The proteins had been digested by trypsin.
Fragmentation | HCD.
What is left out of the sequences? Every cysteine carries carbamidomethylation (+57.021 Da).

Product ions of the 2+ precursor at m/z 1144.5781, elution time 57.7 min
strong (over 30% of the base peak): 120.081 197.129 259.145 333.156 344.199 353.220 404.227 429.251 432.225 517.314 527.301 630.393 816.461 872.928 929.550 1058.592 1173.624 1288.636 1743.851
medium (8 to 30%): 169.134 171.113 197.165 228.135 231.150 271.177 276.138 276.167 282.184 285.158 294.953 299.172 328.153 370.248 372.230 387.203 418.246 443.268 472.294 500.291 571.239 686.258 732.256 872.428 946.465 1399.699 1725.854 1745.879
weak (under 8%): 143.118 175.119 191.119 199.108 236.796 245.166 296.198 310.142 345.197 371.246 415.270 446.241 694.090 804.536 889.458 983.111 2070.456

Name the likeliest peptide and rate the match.
- VGIGAFPTEQDN[+0.9840]EIGELLQTR	99%

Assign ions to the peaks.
[(120.081, "imm(F)"), (143.118, "int. GI-CO"), (171.113, "int. GI"), (175.119, "y1"), (199.108, "int. PT"), (228.135, "int. GIG"), (259.145, "y2-NH3"), (276.138, "int. GAF"), (276.167, "y2"), (299.172, "int. GIGA"), (310.142, "int. PTE-H2O"), (328.153, "int. PTE"), (387.203, "y3-NH3"), (404.227, "y3"), (500.291, "y4-NH3"), (517.314, "y4"), (527.301, "b6-H2O"), (571.239, "int. PTEQD"), (630.393, "y5"), (816.461, "y7"), (872.428, "y15 2+"), (929.550, "y8"), (1058.592, "y9"), (1173.624, "y10"), (1288.636, "y11"), (1399.699, "y12-NH3"), (1725.854, "y15-H2O"), (1743.851, "y15")]

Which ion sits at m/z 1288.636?
At m/z 1288.636 the ion is y11, which denotes the last 11 residues (DNEIGELLQTR), charge 1+.

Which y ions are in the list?
y1, y2, y3, y4, y5, y7, y8, y9, y10, y11 and y15.

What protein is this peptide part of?
Adenylosuccinate synthetase isozyme 2 (ADSS2, P30520), residues 304 to 324.

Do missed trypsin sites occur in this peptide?
None present.